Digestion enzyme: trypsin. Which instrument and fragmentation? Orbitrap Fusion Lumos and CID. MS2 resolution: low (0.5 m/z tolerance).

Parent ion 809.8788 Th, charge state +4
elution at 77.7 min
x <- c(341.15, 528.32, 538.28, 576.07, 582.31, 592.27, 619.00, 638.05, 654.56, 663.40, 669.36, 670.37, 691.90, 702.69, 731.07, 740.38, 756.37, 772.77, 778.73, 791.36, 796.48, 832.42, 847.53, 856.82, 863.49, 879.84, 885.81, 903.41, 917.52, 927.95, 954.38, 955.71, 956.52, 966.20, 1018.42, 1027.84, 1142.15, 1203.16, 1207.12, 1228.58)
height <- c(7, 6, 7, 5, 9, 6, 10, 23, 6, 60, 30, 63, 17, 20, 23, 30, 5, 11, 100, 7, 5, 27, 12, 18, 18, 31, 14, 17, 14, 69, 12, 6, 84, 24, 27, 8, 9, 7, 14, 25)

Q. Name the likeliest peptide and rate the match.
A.
1. [TMT6plex]-C[Carbamidomethyl]SDAAGYPHATHDLEGPPLDAYSIQGQH: 99%

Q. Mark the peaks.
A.
341.15,y3+
576.07,b14+++
582.31,y5+
592.27,b3+
619.00,b15+++
638.05,b16+++
663.40,b4+ or y12++
669.36,y6+
670.37,b17+++
691.90,y13++
702.69,b18+++
740.38,b19+++ or b12-H2O++
756.37,y14++
778.73,b20+++
791.36,b6+
832.42,y7+
856.82,b22+++
863.49,b14++
885.81,b23+++
903.41,y8+
927.95,b15++
954.38,b7+
956.52,b16++
966.20,b25+++
1018.42,y9+
1027.84,b27+++
1142.15,y21++
1203.16,b21++
1228.58,y11+